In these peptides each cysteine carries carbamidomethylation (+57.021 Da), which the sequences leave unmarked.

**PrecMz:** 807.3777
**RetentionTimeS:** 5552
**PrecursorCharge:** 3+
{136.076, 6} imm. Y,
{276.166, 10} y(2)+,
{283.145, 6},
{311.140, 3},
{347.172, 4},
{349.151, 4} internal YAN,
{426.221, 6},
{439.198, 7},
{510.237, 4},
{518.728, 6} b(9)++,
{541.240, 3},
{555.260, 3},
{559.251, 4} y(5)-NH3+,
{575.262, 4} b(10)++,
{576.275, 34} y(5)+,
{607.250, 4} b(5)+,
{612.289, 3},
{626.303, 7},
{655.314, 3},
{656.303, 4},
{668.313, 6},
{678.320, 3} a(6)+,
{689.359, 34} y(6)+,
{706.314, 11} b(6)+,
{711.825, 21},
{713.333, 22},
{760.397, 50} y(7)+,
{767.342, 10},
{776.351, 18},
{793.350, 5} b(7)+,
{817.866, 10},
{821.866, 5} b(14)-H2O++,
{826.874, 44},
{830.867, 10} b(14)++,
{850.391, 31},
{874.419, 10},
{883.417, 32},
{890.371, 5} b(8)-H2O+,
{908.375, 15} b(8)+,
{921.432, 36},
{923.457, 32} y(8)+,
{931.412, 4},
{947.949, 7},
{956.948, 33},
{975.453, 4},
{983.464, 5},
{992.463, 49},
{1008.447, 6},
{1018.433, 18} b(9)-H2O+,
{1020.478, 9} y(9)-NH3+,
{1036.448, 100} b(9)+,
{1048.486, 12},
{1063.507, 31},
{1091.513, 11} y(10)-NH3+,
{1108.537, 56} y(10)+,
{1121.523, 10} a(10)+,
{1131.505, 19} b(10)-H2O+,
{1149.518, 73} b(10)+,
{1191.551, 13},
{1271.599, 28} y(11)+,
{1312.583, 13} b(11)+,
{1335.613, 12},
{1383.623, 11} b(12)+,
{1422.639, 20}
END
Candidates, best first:
1. EDHPQVSDQLYANYAIGQDTR [0.99]
Mods: none
Elemental formula: C103H154N30O38
Calculated monoisotopic mass: 2419.1040 Da
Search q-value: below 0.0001
Protein's organism: Toxoplasma gondii
Precursor neutral mass: 2419.111 Da

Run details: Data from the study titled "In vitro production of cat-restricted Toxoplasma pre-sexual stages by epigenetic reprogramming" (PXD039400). The study covers Homo sapiens and Toxoplasma gondii RH. Recorded for this sample: strain: RH AP2XII-1 mAID / AP2XI-2 mAID; material: infected human foreskin fibroblast cells; genotype: AP2XII-1 and AP2XI-2 conditional double knockdown (auxin-inducible degron); treatment: indole-3-acetic acid (AP2 depletion); time: 48 h; medium: DMEM with 10% fetal bovine serum. The digesting enzyme was trypsin. Instrument: Q Exactive HF.